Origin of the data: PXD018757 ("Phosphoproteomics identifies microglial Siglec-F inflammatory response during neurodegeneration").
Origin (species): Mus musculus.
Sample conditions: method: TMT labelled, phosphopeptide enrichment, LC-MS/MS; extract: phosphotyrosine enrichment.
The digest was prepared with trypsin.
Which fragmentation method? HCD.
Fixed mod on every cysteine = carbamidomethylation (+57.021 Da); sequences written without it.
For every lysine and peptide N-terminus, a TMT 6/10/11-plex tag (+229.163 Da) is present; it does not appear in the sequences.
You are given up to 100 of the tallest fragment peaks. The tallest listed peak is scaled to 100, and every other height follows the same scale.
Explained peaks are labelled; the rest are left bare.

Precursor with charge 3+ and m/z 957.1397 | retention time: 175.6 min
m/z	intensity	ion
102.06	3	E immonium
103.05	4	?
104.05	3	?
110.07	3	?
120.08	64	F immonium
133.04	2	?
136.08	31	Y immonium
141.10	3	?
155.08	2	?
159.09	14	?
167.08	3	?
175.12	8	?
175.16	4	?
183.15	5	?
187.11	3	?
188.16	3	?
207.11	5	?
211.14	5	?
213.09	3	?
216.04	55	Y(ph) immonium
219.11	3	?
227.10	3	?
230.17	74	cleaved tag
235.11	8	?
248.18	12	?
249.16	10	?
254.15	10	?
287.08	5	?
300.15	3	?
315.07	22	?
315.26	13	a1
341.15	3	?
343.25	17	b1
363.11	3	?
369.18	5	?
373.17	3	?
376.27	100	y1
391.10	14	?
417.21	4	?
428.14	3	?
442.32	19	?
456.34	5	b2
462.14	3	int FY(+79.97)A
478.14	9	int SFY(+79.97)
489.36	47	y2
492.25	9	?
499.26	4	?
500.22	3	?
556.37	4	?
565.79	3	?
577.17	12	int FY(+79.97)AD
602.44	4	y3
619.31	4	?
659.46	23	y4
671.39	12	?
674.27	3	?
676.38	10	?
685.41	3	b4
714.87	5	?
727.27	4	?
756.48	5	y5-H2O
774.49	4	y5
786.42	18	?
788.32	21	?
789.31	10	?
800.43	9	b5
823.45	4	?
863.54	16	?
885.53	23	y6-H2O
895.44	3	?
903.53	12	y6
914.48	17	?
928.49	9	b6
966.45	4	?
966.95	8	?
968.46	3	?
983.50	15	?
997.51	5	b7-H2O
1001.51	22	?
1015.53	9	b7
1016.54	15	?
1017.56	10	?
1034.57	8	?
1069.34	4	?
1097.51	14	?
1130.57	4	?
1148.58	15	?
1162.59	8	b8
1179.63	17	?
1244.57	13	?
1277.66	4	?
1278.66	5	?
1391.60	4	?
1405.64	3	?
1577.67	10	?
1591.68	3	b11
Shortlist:
#1 IINDDQSFY(+79.97)ADVYLEDGLIK (favoured, 80%)
#2 IINDDQSFYADVY(+79.97)LEDGLIK (outside chance, 10%)
Same sequence; the site is what is uncertain.
Source protein: Dihydropyrimidinase-related protein 1 (Crmp1, P97427) | Neutral mass: 2868.397 Da